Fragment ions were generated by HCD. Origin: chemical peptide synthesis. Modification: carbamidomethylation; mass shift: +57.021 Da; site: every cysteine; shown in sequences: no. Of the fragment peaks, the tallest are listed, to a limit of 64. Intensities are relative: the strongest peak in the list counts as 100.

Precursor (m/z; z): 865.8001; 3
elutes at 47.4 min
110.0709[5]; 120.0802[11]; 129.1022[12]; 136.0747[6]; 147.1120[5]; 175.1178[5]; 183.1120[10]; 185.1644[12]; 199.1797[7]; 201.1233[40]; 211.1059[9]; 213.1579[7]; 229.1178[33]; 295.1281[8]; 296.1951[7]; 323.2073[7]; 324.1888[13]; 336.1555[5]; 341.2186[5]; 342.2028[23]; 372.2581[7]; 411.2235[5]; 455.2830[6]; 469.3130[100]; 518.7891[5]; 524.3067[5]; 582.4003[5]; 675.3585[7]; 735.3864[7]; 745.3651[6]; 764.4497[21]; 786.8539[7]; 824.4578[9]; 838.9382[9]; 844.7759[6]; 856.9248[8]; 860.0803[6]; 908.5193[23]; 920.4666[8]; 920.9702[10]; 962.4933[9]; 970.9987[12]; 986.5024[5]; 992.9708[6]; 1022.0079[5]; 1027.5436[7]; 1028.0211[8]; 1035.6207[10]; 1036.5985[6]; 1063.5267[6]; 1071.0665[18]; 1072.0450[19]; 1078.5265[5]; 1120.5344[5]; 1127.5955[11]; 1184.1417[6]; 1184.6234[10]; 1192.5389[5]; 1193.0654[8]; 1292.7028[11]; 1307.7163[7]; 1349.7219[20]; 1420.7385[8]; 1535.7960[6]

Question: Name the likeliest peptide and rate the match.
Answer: {"EVLLSLTYAANAGPCPENLLPPKK": "near certain"}

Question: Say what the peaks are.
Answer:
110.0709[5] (?); 120.0802[11] (?); 129.1022[12] (y1-H2O); 136.0747[6] (Y immonium); 147.1120[5] (y1); 175.1178[5] (?); 183.1120[10] (?); 185.1644[12] (internal VL-CO); 199.1797[7] (?); 201.1233[40] (a2); 211.1059[9] (b2-H2O); 213.1579[7] (internal VL); 229.1178[33] (b2); 295.1281[8] (?); 296.1951[7] (?); 323.2073[7] (internal PPK); 324.1888[13] (b3-H2O); 336.1555[5] (internal TYA); 341.2186[5] (internal NLL); 342.2028[23] (b3); 372.2581[7] (y3); 411.2235[5] (?); 455.2830[6] (b4); 469.3130[100] (y4); 518.7891[5] (?); 524.3067[5] (b5-H2O); 582.4003[5] (y5); 675.3585[7] (y12^2+); 735.3864[7] (?); 745.3651[6] (?); 764.4497[21] (?); 786.8539[7] (?); 824.4578[9] (?); 838.9382[9] (y16^2+); 844.7759[6] (?); 856.9248[8] (?); 860.0803[6] (?); 908.5193[23] (?); 920.4666[8] (y17^2+); 920.9702[10] (y17^2+ M+1); 962.4933[9] (y18-NH3^2+); 970.9987[12] (y18^2+); 986.5024[5] (?); 992.9708[6] (?); 1022.0079[5] (?); 1027.5436[7] (y19^2+); 1028.0211[8] (?); 1035.6207[10] (y9); 1036.5985[6] (?); 1063.5267[6] (?); 1071.0665[18] (y20^2+); 1072.0450[19] (?); 1078.5265[5] (?); 1120.5344[5] (?); 1127.5955[11] (y21^2+); 1184.1417[6] (y22^2+); 1184.6234[10] (?); 1192.5389[5] (?); 1193.0654[8] (?); 1292.7028[11] (y11); 1307.7163[7] (?); 1349.7219[20] (y12); 1420.7385[8] (y13); 1535.7960[6] (?)

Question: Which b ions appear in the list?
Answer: b2, b3 and b4.

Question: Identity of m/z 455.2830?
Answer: At m/z 455.2830: b4, corresponding to the first 4 residues (EVLL), charge 1+.